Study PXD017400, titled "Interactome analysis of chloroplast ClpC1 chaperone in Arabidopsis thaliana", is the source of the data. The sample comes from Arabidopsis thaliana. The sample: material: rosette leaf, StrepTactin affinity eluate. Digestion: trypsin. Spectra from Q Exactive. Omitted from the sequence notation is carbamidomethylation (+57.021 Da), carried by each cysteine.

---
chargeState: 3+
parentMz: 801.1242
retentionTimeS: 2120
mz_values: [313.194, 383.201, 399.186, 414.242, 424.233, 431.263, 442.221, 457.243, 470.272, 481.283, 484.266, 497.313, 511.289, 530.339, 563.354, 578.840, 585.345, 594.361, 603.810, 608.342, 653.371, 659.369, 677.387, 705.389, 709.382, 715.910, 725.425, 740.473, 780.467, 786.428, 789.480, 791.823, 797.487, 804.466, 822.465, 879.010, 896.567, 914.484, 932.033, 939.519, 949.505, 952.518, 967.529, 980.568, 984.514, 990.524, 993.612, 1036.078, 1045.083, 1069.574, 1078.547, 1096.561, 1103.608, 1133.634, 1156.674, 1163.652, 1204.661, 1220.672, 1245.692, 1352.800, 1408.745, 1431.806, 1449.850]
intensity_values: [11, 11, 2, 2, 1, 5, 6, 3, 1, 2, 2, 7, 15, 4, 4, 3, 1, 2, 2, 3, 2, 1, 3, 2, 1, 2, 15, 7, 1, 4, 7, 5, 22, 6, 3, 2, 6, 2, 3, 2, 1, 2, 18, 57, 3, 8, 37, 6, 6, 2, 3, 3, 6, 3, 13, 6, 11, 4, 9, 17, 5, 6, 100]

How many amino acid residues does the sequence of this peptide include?
23 amino acid residues.

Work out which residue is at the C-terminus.
Lysine, written K.

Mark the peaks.
- y4+, 431.263
- y5+ +V, 530.339
- y7+ +PL, 740.473
- y8+ +G, 797.487
- y9+ +V, 896.567
- y10+ +P, 993.612
- y10++, 497.313
- y11+ +Y, 1156.674
- y11++, 578.840
- y13+ +PV, 1352.800
- y14+ +P, 1449.850
- y14++, 725.425
- y15++ +K, 789.480
- y18++ +GLD, 932.033
- y19++ +P, 980.568
- y20++ +E, 1045.083
- b4+, 442.221
- b7+ +PGL, 709.382
- b9+ +DK, 952.518
- b12+ +PPV, 1245.692
- b13+ +Y, 1408.745
- y4-NH3+, 414.242
- y8-NH3+, 780.467
- y20-H2O++, 1036.078
- internal PPVY, 457.243
- internal PGLDK, 511.289
- internal PVGPLV, 563.354
- internal PLVNIG, 594.361
- internal PGLDKP, 608.342
- internal PPVYPV, 653.371

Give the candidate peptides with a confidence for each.
ALQEPGLDKPPVYPVGPLVNIGK (confidence 99%)